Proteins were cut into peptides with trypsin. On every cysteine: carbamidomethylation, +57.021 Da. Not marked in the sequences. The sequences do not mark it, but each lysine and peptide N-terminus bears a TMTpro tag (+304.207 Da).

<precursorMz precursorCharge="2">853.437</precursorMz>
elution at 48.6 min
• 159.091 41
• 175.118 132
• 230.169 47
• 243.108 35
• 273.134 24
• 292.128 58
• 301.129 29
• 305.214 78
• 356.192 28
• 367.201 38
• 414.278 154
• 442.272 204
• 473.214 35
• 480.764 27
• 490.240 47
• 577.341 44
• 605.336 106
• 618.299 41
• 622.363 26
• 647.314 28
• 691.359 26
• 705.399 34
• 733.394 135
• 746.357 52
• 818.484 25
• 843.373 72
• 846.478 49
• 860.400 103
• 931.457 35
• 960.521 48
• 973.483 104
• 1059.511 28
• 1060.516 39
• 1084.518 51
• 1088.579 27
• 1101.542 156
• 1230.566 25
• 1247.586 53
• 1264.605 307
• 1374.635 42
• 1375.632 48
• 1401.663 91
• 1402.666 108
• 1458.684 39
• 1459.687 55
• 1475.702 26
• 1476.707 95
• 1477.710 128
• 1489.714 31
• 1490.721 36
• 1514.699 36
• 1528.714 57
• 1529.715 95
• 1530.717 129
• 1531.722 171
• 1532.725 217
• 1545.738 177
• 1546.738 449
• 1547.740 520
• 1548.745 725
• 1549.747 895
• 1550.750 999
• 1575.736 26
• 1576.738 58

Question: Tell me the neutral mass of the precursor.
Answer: 1704.859 Da, the result of (m/z minus 1.00728) times 2.

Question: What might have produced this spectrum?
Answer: HYQINQQWER (99%)

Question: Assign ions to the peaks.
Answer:
159.091	immonium W
175.118	y1
305.214	tag ion
356.192	internal QIN
414.278	a1
442.272	b1
473.214	y3-NH3
480.764	b5++
490.240	y3
577.341	a2
605.336	b2
618.299	y4
705.399	a3
733.394	b3
746.357	y5
818.484	a4
843.373	y6-NH3
846.478	b4
860.400	y6
960.521	b5
973.483	y7
1084.518	y8-NH3
1088.579	b6
1101.542	y8
1247.586	y9-NH3
1264.605	y9